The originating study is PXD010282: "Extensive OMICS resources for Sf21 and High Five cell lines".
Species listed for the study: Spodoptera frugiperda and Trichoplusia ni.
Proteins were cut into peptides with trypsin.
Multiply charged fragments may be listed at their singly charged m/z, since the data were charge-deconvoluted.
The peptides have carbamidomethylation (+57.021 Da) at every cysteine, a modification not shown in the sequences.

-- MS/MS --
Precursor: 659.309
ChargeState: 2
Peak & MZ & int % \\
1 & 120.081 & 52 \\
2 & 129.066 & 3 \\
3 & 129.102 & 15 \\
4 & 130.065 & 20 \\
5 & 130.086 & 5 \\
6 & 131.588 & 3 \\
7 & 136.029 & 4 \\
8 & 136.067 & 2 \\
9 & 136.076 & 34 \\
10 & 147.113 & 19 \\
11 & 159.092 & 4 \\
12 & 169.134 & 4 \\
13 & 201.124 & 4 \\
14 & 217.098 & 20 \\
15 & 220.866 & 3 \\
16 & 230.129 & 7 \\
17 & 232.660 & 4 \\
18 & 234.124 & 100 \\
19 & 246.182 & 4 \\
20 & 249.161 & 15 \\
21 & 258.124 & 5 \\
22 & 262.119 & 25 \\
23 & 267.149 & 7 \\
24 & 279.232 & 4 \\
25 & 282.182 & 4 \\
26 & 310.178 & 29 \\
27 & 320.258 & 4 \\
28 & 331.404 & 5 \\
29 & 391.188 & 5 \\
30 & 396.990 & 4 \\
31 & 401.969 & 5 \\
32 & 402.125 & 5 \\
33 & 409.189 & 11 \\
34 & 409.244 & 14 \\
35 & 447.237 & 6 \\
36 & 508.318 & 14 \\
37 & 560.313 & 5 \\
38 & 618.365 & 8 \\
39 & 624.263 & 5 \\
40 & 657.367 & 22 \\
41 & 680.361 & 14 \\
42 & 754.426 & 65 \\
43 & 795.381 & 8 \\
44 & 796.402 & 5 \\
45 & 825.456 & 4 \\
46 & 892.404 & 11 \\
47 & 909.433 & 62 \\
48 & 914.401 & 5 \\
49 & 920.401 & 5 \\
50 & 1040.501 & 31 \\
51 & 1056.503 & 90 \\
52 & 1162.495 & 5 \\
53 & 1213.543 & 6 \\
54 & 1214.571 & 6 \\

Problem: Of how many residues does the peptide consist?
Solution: Its length is 11 residues.

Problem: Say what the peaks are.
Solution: immonium F (120.08); y1-H2O (129.10); y1-NH3 (130.09); immonium Y (136.08); y1 (147.11); a2 (234.12); b2 (262.12); y2 (310.18); int(NDGD) (402.13); b3 (409.19); y3 (409.24); y4 (508.32); y6 (680.36); y7 (795.38); y8-NH3 (892.40); y8 (909.43); y9 (1056.50)

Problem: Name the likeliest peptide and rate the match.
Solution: NFFNDGDVVYK
ID confidence: confident, 99%
Close rivals: none

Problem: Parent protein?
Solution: ADP-ribose pyrophosphatase, mitochondrial (LOC113498801, A0A7E5W364, Trichoplusia ni), residues 195 to 205.

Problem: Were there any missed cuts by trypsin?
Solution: None present.

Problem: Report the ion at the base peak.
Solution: The identity of the m/z 234.124 peak is a2: the first 2 residues (NF), charge 1+, minus CO.

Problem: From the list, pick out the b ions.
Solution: b2 and b3.